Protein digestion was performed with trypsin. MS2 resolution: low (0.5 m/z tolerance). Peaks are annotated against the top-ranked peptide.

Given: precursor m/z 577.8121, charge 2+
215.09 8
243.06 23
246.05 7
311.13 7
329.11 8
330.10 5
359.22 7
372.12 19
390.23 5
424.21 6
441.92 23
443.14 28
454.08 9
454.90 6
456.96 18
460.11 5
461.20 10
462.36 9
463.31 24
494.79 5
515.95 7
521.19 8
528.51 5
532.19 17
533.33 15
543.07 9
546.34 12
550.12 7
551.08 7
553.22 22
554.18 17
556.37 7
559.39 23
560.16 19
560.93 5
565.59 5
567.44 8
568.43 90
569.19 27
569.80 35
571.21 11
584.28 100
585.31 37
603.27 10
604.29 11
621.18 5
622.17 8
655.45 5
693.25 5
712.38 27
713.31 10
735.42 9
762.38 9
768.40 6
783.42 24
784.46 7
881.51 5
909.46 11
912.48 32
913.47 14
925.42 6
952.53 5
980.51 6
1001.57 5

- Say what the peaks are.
  246.05,y2
359.22,y3
584.28,y5
712.38,y6
783.42,y7
912.48,y8
456.96,y8++
521.19,y9++
243.06,b2
372.12,b3
443.14,b4
571.21,b5
909.46,b8
980.51,b9
553.22,b5-H2O
215.09,a2
768.40,a7
881.51,a8
952.53,a9
568.43,parent-H2O++
585.31,y5 isotope
713.31,y6 isotope
784.46,y7 isotope
913.47,y8 isotope

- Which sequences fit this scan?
  * LEEAQPQLAR (very strong)

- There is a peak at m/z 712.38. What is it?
  m/z 712.38 is identified as y6, representing the last 6 residues (QPQLAR), charge 1+.

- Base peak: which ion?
  m/z 584.28, ion y5, the last 5 residues (PQLAR), charge 1+.

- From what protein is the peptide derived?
  Uncharacterized protein (CHLRE_17g720450v5, A0A2K3CQA7), residues 132 to 141.